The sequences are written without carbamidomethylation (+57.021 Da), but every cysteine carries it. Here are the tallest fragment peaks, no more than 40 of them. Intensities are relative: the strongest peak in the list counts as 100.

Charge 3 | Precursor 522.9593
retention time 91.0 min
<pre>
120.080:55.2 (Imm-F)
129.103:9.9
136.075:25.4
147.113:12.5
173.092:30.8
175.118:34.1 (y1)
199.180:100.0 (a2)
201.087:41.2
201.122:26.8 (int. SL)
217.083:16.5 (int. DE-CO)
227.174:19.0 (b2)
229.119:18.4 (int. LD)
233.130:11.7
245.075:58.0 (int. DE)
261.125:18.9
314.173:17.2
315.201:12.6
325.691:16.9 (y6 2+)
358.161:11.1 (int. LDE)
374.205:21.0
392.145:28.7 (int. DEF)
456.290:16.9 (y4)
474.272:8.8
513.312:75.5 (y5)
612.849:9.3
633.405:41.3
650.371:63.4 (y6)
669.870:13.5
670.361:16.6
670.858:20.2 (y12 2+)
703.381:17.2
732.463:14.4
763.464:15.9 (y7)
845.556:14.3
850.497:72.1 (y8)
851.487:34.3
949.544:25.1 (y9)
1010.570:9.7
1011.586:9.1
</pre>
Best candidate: LLDEFVSLHGPALR
Assignment confidence: 99%
Mods: none
Calculated monoisotopic mass: 1565.8566 Da
Error: -0.3 ppm
Matched intensity: 63%
Protein match: Tubulin tyrosine ligase like 12 (Ttll12, D4A1Q9)
Residues: 71-84
Species: Rattus norvegicus
Measured neutral mass: 1565.856 Da
Order not shown by the fragments: D3-F5, P11-L13

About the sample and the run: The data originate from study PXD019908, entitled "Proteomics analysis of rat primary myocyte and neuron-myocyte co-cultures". Derived from Rattus norvegicus. Sample details: material: neonatal cardiomyocyte and sympathetic neuron co-culture cells; treatment: co-culture with sympathetic stellate neurons. Enzymatic digestion was performed using trypsin. MS/MS acquired on Q Exactive.